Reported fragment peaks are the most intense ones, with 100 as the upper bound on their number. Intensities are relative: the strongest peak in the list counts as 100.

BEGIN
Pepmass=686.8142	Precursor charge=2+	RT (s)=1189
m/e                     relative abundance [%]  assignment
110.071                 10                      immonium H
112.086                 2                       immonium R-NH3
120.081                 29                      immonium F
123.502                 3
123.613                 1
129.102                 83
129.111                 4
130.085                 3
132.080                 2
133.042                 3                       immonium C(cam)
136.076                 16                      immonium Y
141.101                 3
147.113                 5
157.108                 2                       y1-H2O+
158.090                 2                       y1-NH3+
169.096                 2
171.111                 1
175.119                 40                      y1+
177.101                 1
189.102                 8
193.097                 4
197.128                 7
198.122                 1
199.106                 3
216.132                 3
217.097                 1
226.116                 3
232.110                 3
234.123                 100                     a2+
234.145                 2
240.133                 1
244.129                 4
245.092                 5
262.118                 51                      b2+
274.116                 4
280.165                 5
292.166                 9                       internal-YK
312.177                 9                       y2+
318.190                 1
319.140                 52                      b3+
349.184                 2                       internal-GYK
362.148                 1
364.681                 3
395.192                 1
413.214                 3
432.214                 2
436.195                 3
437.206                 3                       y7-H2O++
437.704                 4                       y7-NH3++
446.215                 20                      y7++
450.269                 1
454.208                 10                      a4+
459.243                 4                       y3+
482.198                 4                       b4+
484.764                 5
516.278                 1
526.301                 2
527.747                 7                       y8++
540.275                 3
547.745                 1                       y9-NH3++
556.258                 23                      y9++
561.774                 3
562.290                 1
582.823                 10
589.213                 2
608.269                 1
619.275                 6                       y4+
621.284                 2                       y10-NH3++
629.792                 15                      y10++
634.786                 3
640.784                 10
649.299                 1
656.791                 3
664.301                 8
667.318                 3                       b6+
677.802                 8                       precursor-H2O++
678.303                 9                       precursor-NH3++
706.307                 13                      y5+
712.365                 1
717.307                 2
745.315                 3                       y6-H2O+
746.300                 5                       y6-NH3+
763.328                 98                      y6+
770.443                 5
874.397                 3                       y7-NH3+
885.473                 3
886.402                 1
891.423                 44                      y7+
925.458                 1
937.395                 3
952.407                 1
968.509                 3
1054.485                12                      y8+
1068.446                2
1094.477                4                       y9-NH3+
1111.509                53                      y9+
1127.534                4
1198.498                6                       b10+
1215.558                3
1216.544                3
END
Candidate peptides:
1) (cam)-GFGYKGSC(cam)FHR (0.85)
2) something unlisted (0.15)
Chemical formula: C61H85N19O16S
Error: -0.3 ppm
Bond coverage: 10 of 10
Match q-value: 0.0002
Order taken from the database: none

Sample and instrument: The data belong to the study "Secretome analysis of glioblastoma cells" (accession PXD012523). Taxonomy: Homo sapiens. Sample details: strain: LN308 glioblastoma cell line; material: conditioned medium (secretome); medium: serum-free DMEM; extract: ethanol-precipitated proteins, tryptic digest. Enzyme used for proteolysis: trypsin. Precursors were fragmented using HCD; instrument: Q Exactive.